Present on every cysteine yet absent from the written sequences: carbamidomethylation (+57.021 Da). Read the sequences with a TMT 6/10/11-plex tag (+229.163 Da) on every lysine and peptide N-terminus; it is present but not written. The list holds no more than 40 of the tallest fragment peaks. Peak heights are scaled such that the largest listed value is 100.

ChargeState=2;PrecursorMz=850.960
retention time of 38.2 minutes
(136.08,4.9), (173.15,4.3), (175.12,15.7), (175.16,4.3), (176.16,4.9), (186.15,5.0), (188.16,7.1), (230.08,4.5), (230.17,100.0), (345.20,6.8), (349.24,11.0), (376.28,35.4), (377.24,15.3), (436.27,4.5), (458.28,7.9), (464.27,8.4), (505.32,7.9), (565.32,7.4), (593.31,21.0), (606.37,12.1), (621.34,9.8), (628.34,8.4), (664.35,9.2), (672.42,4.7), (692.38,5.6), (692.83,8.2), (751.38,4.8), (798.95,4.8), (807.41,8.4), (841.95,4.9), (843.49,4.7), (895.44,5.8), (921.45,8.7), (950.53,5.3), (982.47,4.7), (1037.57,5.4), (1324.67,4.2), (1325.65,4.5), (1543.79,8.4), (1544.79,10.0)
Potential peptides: {"FSEASGSSLTEK": "99%"}
Modified residues: only the fixed ones
Molecular formula: C68[13C]8H123N15[15N]2O26
Theoretical neutral mass: 1699.9034 Da
Matched intensity: 65%
Cleavages seen: 10 of 11
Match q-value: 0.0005
Species: Mus musculus
Peak assignments:
230.17 → cleaved tag
376.28 → y1
593.31 → b3
377.24 → b1
606.37 → y3
349.24 → a1
664.35 → b4
464.27 → b2
505.32 → y2
565.32 → a3
895.44 → b7
1037.57 → y8
950.53 → y7
841.95 → p-18(2+)
751.38 → b5
982.47 → b8
1325.65 → b11
436.27 → a2
1324.67 → y11

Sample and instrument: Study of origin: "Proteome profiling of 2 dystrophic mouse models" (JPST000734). Biological source: Mus musculus. Sample details: strain: C57BL/6 background; material: tibialis anterior muscle; health: mixed: healthy and Duchenne muscular dystrophy models; multiplexed genotypes: wild type, mdx, mdx52 (3 mice each); fraction: IEF fraction 52. Proteins were cut into peptides with trypsin. Recorded with HCD fragmentation (instrument: Q Exactive).